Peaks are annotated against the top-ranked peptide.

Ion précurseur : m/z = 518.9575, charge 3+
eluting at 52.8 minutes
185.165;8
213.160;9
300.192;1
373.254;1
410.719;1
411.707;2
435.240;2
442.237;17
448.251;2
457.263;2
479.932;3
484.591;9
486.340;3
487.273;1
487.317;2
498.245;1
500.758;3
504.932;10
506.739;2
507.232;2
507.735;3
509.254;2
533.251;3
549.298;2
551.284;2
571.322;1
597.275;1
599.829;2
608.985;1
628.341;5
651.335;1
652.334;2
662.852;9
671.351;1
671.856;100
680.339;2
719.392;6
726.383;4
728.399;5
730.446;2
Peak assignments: 185.165 = a2, 213.160 = b2, 300.192 = b3, 457.263 = y8^2+, 571.322 = y10^2+, 599.829 = y11^2+, 628.341 = y12^2+, 662.852 = y13-H2O^2+, 671.856 = y13^2+, 719.392 = y14-H2O^2+, 728.399 = y14^2+
Shortlist: {"VLSGGLDSNALQRPK": "90%"}
PTMs: none | Molecular formula: C66H115N21O22 | Precursor mass error: -1.2 ppm | Bonds covered: 6 of 14 | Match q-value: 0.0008 | Measured neutral mass: 1553.851 Da

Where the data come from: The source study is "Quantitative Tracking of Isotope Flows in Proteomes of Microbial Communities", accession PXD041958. The sample: organism: acid mine drainage microbial community; material: biofilm; time: time point 0; setting: laboratory bioreactor, 40 °C, aerobic. Digest: trypsin. Fragmentation was carried out by CID, with LTQ Orbitrap Velos as the instrument.